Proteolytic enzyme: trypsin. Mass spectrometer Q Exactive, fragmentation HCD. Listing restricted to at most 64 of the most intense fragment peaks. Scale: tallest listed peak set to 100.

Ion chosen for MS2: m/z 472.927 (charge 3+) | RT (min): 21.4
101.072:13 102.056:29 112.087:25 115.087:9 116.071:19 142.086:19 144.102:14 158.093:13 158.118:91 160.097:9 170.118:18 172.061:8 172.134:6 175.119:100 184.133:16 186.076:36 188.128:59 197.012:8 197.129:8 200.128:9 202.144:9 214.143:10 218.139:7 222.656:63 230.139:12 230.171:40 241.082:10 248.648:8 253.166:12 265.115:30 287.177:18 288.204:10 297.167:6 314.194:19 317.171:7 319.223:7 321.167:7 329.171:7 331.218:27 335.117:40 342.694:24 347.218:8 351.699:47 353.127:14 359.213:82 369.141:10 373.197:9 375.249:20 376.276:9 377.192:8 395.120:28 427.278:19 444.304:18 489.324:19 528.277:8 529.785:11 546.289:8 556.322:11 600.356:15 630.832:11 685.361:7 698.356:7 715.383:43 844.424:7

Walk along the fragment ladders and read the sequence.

The precursor, m/z 472.927 with charge state 3+, has neutral mass 1415.759 Da.

y series read C-terminus first; origin at water plus a proton (19.018):
y1 175.119: +156.101 = R
y2 331.218: +156.099 = R
y3 444.304: +113.086 = L/I
Going from the last y ion to the whole peptide (MH+): 972.46 = a stretch of undetermined residues

The b series goes from the N-terminus, and its starting value is a proton (1.007):
b1 359.213: +358.206 = E with the terminal +229.16
b3 600.356: +241.143 = a gap consistent with L/I + Q
b4 715.383: +115.027 = D
b5 844.424: +129.041 = E

b 844.424 plus y 444.304 differs from the neutral mass plus two protons by 129.05 = E

What the steps support is [+229.1629]-E[241.143 Da]DEELRR; they leave the rest open. I and L are not distinguished.

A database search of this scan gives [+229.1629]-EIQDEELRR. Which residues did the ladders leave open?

IQ weighs 241.143, for the gap of 241.143.
The peptide's calculated mass is 1415.757 Da.

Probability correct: 0.99
Fragment annotation: y1+ at 175.119; b1+ at 359.213; y3++ at 222.656; y5++ at 351.699; b4+ at 715.383; whole tag at 230.171; imm E at 102.056; y2+ at 331.218; imm R-NH3 at 112.087; y5-H2O++ at 342.694; y2-NH3+ at 314.194; y3-NH3+ at 427.278; y4++ at 287.177; y3+ at 444.304; b3+ at 600.356; imm Q at 101.072; y1-NH3+ at 158.093; y8++ at 529.785; y4-NH3+ at 556.322; y3-NH3++ at 214.143; internal-EELR at 528.277; b4-NH3+ at 698.356; y5-NH3+ at 685.361; b5+ at 844.424